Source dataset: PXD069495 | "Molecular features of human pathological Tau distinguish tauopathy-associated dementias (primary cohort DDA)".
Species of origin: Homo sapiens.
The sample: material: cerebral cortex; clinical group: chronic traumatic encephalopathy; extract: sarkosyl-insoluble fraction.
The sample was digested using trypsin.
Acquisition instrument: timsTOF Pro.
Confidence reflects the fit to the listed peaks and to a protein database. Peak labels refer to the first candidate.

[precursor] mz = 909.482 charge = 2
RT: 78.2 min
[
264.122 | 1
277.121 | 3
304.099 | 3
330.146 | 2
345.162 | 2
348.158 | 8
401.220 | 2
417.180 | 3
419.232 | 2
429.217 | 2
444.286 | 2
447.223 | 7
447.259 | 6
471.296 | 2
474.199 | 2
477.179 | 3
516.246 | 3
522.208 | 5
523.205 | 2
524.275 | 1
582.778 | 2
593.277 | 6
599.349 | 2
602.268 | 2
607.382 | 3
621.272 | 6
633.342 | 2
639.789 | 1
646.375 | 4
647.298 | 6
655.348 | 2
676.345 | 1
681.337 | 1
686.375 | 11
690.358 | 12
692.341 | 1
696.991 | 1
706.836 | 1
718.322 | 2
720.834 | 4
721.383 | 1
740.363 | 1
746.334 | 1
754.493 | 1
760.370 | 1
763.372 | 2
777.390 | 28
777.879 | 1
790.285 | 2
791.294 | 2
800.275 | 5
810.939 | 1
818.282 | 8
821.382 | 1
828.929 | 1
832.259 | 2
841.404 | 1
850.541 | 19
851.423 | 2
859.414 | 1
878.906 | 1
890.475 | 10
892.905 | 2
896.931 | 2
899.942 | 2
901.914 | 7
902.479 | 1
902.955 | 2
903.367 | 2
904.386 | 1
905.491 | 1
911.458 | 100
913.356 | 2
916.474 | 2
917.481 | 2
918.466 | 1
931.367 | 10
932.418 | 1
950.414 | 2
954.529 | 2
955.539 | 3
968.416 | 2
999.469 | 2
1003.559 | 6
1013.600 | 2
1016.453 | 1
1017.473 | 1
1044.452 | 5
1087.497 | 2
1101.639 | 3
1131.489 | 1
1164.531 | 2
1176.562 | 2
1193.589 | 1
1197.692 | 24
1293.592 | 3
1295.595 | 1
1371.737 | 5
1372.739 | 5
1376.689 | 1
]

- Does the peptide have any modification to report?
  Yes. Reportable: propionamide on C5.

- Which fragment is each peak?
  y4 at 444.286, y8 at 850.541, y9 +Y at 1013.600, y11 +PS at 1197.692, y11(2+) at 599.349, y12 +C[Propionamide] at 1371.737, y12(2+) at 686.375, b2 +EF at 277.121, b3 +A at 348.158, b4 +V at 447.223, b5 +C[Propionamide] at 621.272, b6 +P at 718.322, b8 +SY at 968.416, b3-H2O at 330.146, b4-H2O at 429.217, b8-H2O at 950.414, a4 at 419.232, a5 at 593.277, int(AVC[Propionamide]) at 345.162, int(PPIVTV) at 607.382, int(PSYPPI) at 655.348, y12 iso1 at 1372.739

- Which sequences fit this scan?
  EFAVC[Propionamide]PSYPPIVTVPK
Conf.: 0.99
Apparently also in the isolation window: ELTEEKESAFEFLSSA, charge 2, m/z 908.93; its peaks: y3 at 264.122, y5 at 524.275, b5 at 602.268, b9 at 1017.473, y10 at 1087.497, b11 at 1293.592